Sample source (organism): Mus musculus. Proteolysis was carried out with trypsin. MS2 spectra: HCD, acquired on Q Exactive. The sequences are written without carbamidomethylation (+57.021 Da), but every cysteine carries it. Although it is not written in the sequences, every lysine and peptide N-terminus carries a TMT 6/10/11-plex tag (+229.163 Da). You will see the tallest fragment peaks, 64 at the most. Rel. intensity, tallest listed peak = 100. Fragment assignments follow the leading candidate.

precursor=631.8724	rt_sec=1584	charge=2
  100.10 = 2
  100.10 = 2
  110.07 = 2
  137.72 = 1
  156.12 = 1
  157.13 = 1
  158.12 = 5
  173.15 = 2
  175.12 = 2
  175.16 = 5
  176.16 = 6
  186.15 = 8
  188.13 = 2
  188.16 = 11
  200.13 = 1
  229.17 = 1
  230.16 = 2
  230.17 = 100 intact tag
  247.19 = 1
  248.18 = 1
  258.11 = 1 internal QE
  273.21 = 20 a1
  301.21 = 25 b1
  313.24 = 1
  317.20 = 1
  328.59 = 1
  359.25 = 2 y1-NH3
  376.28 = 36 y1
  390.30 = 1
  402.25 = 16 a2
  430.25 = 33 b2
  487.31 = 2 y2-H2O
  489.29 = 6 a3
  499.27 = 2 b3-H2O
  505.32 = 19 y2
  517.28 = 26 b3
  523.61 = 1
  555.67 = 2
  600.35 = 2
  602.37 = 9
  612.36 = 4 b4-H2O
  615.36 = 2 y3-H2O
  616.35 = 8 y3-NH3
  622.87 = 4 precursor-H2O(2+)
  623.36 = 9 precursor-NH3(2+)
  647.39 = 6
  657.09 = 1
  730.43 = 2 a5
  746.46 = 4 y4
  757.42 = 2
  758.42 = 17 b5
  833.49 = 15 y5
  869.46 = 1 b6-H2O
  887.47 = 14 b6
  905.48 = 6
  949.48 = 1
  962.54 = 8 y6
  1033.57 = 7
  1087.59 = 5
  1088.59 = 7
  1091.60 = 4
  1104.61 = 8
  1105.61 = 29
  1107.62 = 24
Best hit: AESLQEK 98%
Molecular formula: C49[13C]8H97N11[15N]2O18 | Calculated mass: 1261.7284 Da | Precursor error: +1.5 ppm | Cleavages seen: 5 of 6 | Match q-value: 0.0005 | Protein match: Synaptopodin 2-like protein (Synpo2l, Q8BWB1) | Protein's organism: Mus musculus | Observed mass: 1261.730 Da | Residues whose order the peaks leave open: L4-Q5